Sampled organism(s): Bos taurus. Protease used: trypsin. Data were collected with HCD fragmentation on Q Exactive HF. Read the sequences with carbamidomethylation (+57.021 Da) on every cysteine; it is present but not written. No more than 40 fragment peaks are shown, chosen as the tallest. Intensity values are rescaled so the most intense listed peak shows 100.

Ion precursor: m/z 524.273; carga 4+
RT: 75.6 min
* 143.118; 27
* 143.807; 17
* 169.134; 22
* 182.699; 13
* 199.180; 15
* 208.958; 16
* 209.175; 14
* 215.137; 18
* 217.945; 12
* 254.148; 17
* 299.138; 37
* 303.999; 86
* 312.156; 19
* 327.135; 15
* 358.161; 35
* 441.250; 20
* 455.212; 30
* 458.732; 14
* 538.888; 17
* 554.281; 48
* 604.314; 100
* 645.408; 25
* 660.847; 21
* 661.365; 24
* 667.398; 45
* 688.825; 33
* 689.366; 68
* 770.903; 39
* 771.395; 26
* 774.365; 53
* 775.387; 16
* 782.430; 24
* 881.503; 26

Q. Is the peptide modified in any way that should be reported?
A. None to report.

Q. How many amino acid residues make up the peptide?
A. The peptide has 17 residues.

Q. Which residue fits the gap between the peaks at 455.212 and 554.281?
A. Taking the difference yields 99.069, in agreement with valine (V), residue mass 99.068.

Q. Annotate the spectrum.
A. y5 (667.398), y6 (782.430), y7 (881.503), y7(2+) (441.250), y9(2+) (604.314), y10(2+) (660.847), y11(2+) (689.366), y12(2+) (770.903), b3 (358.161), b4 (455.212), b5 (554.281), b7 (774.365), a2 (215.137), YY-CO internal (299.138), DPV internal (312.156), YY internal (327.135)

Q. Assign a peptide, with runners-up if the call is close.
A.
1. IEDPVYGIYYVDHINRK - confident, 99%

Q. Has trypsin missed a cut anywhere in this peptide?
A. 1 altogether: after R16.